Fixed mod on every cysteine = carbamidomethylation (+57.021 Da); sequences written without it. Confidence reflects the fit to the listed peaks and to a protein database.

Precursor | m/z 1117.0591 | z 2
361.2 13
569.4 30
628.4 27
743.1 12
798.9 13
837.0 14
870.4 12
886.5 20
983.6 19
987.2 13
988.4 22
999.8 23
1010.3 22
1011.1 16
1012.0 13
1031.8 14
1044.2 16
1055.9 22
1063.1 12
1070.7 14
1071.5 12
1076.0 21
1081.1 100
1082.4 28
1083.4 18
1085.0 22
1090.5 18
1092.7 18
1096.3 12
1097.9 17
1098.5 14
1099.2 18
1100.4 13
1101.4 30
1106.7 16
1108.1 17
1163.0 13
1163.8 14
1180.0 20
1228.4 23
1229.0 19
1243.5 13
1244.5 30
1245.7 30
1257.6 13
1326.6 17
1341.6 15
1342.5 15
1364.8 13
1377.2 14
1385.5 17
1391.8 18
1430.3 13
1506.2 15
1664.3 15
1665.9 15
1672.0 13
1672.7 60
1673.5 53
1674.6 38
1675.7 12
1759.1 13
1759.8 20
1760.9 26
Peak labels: {"y5": 569.4, "y8": 870.4, "y9": 983.6, "y13": 1341.6, "y16": 1672.7, "y16++": 837.0, "y17": 1759.8, "b3": 361.2, "b10": 1092.7, "b9-NH3": 988.4, "precursor-H2O++": 1108.1, "y13 isotope": 1342.5, "y16 isotope": 1673.5, "y17 isotope": 1760.9}
Ranked matches:
1. NVFLSPM(+15.99)SISSALAMVFM(+15.99)GAK - fair, 80%
2. NVFLSPM(+15.99)SISSALAM(+15.99)VFMGAK - speculative, 20%
The doubt is over which residue is modified.
Measured neutral mass: 2232.104 Da

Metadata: Sampled organism(s): Mus musculus. The protease used was trypsin. The data come from LTQ Orbitrap. Fragments were measured at unit resolution, so match them within 0.5 m/z.